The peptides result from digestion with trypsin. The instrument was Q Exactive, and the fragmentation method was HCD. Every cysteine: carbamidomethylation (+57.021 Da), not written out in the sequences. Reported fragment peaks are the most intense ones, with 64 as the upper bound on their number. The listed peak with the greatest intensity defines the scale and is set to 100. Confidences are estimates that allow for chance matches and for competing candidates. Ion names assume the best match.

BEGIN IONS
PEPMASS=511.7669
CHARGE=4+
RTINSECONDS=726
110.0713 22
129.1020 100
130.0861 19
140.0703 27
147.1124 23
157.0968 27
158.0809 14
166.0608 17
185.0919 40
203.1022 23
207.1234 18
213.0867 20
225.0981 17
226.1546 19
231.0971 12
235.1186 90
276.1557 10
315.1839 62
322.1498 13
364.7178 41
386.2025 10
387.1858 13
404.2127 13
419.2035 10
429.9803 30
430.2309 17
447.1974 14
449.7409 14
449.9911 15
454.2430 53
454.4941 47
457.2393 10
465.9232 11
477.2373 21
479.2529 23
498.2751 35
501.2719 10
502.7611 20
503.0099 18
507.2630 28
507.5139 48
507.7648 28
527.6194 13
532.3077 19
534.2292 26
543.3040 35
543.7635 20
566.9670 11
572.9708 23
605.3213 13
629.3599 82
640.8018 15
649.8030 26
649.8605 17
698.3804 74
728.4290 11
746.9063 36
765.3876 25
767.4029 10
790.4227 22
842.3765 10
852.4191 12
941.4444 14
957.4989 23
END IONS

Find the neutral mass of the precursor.
In daltons, 2043.038, from (m/z − 1.00728) × 4.

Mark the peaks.
147.1124 [y1 +K] | 276.1557 [y2 +E] | 404.2127 [y3 +Q] | 532.3077 [y4 +K] | 629.3599 [y5 +P] | 315.1839 [y5^2] | 728.4290 [y6 +V] | 364.7178 [y6^2] | 957.4989 [y9 +GGD] | 479.2529 [y9^2] | 543.3040 [y10^2 +K] | 649.8605 [y13^2 +GGV] | 698.3804 [y14^2 +P] | 465.9232 [y14^3] | 746.9063 [y15^2 +P] | 498.2751 [y15^3] | 790.4227 [y16^2 +S] | 572.9708 [y17^3 +H] | 429.9803 [y17^4] | 605.3213 [y18^3 +P] | 454.2430 [y18^4] | 231.0971 [b2 +ET] | 129.1020 [y1-H2O] | 130.0861 [y1-NH3] | 386.2025 [y3-H2O] | 387.1858 [y3-NH3] | 213.0867 [b2-H2O] | 447.1974 [b4-H2O] | 534.2292 [b5-H2O] | 842.3765 [b9-H2O] | 941.4444 [b10-H2O] | 649.8030 [b14-H2O^2] | 203.1022 [a2] | 507.2630 [precursor-H2O^4] | 507.5139 [precursor-NH3^4] | 157.0968 [int. GV] | 185.0919 [int. SP] | 207.1234 [int. PH-CO] | 225.0981 [int. HS] | 226.1546 [int. PK] | 235.1186 [int. PH] | 322.1498 [int. PHS] | 419.2035 [int. PHSP] | 110.0713 [Imm-H] | 430.2309 [y17^4 M+1] | 454.4941 [y18^4 M+1] | 507.7648 [precursor-NH3^4 M+1]

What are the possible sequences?
ETPHSPPGGVKGGDVPKQEK
Posterior probability: 99%